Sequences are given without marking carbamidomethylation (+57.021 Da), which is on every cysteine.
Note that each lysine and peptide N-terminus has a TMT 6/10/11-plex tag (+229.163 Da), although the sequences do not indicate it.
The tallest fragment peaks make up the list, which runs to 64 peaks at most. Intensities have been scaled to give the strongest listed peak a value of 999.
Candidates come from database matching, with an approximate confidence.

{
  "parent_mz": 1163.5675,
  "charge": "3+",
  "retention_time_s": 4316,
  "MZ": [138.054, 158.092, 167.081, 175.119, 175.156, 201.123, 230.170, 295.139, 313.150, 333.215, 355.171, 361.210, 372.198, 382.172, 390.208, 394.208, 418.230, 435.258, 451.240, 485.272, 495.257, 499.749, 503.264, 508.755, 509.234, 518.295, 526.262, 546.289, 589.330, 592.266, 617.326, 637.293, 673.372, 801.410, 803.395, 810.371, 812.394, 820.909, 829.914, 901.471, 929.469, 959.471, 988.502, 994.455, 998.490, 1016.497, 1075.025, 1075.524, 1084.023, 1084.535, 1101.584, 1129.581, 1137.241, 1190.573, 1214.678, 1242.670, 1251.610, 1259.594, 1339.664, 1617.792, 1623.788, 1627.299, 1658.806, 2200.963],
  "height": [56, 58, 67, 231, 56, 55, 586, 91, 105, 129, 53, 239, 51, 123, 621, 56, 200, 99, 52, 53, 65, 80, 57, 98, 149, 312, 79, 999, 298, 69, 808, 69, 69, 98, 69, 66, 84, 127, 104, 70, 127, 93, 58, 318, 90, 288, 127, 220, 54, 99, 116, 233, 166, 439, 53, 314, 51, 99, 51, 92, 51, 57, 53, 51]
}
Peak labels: y_1 +R (175.119), y_3 +QS (390.208), y_5 +SD (592.266), y_7 +AF (810.371), y_9 +PS (994.455), y_11 +PV (1190.573), b_1 +M (361.210), b_2 +G (418.230), b_3 +Q (546.289), b_4 +A (617.326), b_6 +PS (801.410), b_7 +Q (929.469), b_8 +S (1016.497), b_9 +L (1129.581), b_10 +L (1242.670), y_1-17 (158.092), y_3-18 (372.198), y_12-98 (1259.594), y_15-98(2+) (820.909), y_20-98(2+) (1075.025), b_8-18 (998.490), a_1 (333.215), a_3 (518.295), a_4 (589.330), a_7 (901.471), a_8 (988.502), a_9 (1101.584), a_10 (1214.678), internal SL (201.123), internal PSQ-18 (295.139), internal PSQ (313.150), internal PPAQ (394.208), internal PPAQD (509.234), internal PPAQDQ (637.293), cleaved tag (230.170), y_20-98(2+) 13C (1075.524)
Peptide: MGQAPSQSLLPPAQDQPRS[Phospho]PVPSAFSDQSR (99%)
Modifications: phosphorylation on S19
Formula: C143[13C]4H236N42[15N]O51PS
Theoretical neutral mass: 3487.6758 Da
Error: +1.4 ppm
Explained intensity: 79%
Backbone bonds with an ion: 15 of 29
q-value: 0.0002
Source protein: Serine/arginine repetitive matrix protein 2 (SRRM2, Q9UQ35)
Residues: 2431-2460
Organism: Homo sapiens
Measured neutral mass: 3487.681 Da

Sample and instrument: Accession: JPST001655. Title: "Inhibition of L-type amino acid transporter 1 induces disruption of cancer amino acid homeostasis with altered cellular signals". Sample: Homo sapiens. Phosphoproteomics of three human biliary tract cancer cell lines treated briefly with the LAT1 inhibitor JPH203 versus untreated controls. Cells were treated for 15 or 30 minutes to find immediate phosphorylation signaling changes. Conditions of this sample: material: biliary tract cancer cells; strain: KKU-213; time: 30 min; extract: Fe(III)-IMAC phosphopeptide enrichment. enzyme=trypsin. The peptides were measured on Q Exactive.